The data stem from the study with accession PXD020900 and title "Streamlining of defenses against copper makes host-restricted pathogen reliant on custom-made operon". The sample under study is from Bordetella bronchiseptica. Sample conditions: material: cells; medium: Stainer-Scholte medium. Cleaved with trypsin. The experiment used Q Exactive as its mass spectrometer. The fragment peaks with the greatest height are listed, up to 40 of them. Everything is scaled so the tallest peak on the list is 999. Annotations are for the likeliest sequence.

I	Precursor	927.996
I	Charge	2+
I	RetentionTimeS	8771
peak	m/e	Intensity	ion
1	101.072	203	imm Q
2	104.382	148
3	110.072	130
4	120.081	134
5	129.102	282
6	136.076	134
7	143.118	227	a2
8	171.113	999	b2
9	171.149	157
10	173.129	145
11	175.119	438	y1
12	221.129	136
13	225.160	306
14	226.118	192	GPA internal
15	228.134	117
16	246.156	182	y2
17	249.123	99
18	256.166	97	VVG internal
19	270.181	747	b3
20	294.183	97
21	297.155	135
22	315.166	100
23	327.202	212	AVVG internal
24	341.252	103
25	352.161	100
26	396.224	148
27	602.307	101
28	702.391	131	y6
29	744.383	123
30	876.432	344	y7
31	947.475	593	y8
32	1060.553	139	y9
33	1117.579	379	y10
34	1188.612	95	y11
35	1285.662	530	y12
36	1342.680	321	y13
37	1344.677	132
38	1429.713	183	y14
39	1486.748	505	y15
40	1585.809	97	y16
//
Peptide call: VAVVGSGPAGLAC(pam)SQQLAR 90%
Modifications: propionamide on C13
Calculated monoisotopic mass: 1853.9782 Da
Share of listed intensity explained: 70%
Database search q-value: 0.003
From protein: Pyridine nucleotide-disulfide oxidoreductase (L490_4663, A0ABR4RLT9)
Position in protein: 146-164